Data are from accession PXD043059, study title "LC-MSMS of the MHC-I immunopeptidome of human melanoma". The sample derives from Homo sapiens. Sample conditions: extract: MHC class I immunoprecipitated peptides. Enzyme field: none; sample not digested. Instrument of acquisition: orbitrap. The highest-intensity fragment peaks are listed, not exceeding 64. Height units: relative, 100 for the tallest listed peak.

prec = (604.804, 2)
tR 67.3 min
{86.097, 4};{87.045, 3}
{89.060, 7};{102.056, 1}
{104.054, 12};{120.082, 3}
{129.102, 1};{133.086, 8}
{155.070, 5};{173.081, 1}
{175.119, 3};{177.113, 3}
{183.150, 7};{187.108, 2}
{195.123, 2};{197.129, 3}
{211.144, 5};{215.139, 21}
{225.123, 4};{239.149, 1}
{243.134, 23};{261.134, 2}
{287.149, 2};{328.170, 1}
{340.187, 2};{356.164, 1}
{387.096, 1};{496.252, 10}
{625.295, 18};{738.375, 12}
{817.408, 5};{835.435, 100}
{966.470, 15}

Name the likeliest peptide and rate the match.
ELMPLESAYR
Estimated confidence: very strong
Not ruled out: none

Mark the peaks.
175.119 y1, 496.252 y4, 625.295 y5, 738.375 y6, 835.435 y7, 966.470 y8, 243.134 b2, 225.123 b2-H2O, 356.164 b3-H2O, 102.056 a1, 215.139 a2, 183.150 int(PL-CO), 211.144 int(PL), 340.187 int(PLE), 86.097 imm L/I, 104.054 imm M

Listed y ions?
y1, y4, y5, y6, y7 and y8.

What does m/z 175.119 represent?
The peak at m/z 175.119 is the ion y1, which here means the last residue (R), charge 1+.

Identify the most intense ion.
m/z 835.435 is identified as y7, representing the last 7 residues (PLESAYR), charge 1+.